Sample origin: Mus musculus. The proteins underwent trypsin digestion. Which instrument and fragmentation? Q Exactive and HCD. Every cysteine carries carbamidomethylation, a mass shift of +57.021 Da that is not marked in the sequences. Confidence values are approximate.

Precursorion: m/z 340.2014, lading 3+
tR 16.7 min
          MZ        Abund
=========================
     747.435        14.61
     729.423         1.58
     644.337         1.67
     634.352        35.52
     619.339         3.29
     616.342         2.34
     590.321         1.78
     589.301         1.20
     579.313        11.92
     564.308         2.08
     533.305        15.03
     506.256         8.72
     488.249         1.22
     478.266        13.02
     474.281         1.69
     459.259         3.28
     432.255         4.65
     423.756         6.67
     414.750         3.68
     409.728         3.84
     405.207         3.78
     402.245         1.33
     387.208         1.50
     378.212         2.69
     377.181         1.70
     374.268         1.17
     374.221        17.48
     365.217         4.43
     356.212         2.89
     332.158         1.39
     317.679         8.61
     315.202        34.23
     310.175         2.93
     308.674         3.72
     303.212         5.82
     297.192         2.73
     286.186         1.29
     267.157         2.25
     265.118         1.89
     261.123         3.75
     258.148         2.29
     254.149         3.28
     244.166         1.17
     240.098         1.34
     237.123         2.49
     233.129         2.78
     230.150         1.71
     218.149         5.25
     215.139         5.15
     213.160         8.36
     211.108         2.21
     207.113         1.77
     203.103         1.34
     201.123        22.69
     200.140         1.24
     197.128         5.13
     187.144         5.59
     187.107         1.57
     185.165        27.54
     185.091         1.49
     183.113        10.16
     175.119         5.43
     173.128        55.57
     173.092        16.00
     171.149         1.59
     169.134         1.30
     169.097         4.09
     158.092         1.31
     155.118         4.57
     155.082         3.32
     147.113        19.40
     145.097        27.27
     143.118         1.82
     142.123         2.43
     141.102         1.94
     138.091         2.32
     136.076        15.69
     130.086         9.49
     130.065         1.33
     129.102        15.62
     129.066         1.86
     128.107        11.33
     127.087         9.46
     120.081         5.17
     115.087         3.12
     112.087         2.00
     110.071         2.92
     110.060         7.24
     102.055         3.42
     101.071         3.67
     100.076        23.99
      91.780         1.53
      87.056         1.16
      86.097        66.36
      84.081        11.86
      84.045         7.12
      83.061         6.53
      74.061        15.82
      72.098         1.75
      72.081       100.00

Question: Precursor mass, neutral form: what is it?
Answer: M = (m/z − 1.00728) × 3 = 1017.582 Da.

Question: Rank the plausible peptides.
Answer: ATVLTTERK, 99%

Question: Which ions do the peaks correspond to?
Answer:
ion	m/z
immonium V	72.081
immonium L/I	86.097
int. TV-CO	173.128
y5	634.352
int. VL-CO	185.165
a2	145.097
int. TV	201.123
y1	147.113
y6^2+	374.221
b2	173.092
y1^2+	74.061
y1-H2O	129.102
y4	533.305
y6	747.435
immonium K-NH3	84.081
int. TV-H2O	183.113
y1-NH3	130.086
y5^2+	317.679
int. VL	213.160
immonium E-H2O	84.045
y7^2+	423.756
y2	303.212
int. LT-CO	187.144
int. LT	215.139
int. LT-H2O	197.128
y3	432.255
y6-H2O^2+	365.217
y5-H2O^2+	308.674
y7-H2O^2+	414.750
immonium E	102.055
b2-H2O	155.082
b3-H2O	254.149
y5-H2O	616.342
y4-H2O^2+	258.148
y4^2+	267.157
immonium R-NH3	112.087
y8^2+	474.281
y6-H2O	729.423
int. TT-H2O	185.091
int. TT	203.103
y2-NH3	286.186
int. TTER	488.249
a3	244.166

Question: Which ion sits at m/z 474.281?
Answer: The peak at m/z 474.281 is the ion y8^2+, which here means the last 8 residues (TVLTTERK), charge 2+.

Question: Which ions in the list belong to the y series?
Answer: y1, y2, y3, y4, y5, y6, y7 and y8.